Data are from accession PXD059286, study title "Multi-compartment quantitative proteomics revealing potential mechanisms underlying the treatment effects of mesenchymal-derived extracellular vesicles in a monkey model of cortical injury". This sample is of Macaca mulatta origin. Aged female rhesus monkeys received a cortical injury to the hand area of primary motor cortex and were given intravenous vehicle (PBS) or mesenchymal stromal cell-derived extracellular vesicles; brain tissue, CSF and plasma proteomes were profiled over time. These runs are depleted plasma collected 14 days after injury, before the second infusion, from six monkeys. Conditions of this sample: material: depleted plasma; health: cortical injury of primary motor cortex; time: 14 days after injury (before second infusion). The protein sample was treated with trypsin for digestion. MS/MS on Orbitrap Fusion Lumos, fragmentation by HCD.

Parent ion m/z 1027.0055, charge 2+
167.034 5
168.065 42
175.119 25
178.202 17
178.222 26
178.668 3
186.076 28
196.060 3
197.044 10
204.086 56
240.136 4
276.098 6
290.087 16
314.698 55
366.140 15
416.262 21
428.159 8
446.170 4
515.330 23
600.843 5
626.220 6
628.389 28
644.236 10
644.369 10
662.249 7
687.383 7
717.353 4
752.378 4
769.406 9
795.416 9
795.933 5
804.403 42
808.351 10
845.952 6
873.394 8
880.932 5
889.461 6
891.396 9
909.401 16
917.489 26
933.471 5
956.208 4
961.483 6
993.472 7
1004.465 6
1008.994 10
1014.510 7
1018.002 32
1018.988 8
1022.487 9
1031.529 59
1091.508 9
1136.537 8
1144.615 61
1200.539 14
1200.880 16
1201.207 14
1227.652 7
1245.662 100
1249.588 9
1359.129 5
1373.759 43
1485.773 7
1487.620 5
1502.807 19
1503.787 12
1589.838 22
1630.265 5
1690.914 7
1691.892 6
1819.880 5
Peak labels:
175.119: y1+ +R
416.262: y4+ +GAI
515.330: y5+ +V
644.369: y6+ +E
804.403: y7+ +C[Carbamidomethyl]
917.489: y8+ +I
1031.529: y9+ +N
1144.615: y10+ +L
1245.662: y11+ +T
1373.759: y12+ +K
687.383: y12++
1502.807: y13+ +E
1589.838: y14+ +S
795.416: y14++
845.952: y15++ +T
889.461: y16++ +S
961.483: y18++ +GS
276.098: b3+ +MGS
808.351: b8+
909.401: b9+ +T
1022.487: b10+ +L
1136.537: b11+ +N
1249.588: b12+ +I
1014.510: y9-NH3+
1227.652: y11-H2O+
1485.773: y13-NH3+
880.932: y16-NH3++
446.170: b5-H2O+
662.249: b7-H2O+
891.396: b9-H2O+
1004.465: b10-H2O+
1018.002: parent-H2O++
Best hit: MGSSTSEKTLNIC[Carbamidomethyl]EVGAIR - 99%
Modifications: carbamidomethylation on C13
Calculated monoisotopic mass: 2051.9980 Da
Matched intensity: 56%
Residues whose order the peaks leave open: G2-S3, G16-I18